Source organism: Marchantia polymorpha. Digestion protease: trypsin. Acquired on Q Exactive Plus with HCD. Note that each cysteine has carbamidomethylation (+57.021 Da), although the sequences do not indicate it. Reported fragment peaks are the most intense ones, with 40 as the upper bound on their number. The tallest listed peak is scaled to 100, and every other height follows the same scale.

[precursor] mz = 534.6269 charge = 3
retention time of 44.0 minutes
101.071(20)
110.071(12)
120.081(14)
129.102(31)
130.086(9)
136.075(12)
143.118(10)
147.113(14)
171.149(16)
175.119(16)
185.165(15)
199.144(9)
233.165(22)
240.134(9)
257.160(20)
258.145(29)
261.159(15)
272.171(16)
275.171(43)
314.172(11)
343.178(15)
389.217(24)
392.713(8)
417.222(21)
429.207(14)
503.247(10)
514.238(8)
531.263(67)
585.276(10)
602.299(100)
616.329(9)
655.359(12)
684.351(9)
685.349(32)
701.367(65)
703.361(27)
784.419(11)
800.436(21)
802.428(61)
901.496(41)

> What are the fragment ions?
175.12,y1
417.22,y4
531.26,y5
602.30,y6
701.37,y7
800.44,y8
503.25,b5
616.33,b6
703.36,b7
802.43,b8
901.50,b9
514.24,y5-NH3
585.28,y6-NH3
685.35,b7-H2O
784.42,b8-H2O
392.71,b8-H2O++
171.15,int(VV-CO)
199.14,int(VV)

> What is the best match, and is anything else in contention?
KASSEISVVVANGNAR
Reliability: 99%
Close rivals: none

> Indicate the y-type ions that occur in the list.
y1, y4, y5, y6, y7 and y8.

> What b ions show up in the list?
b5, b6, b7, b8 and b9.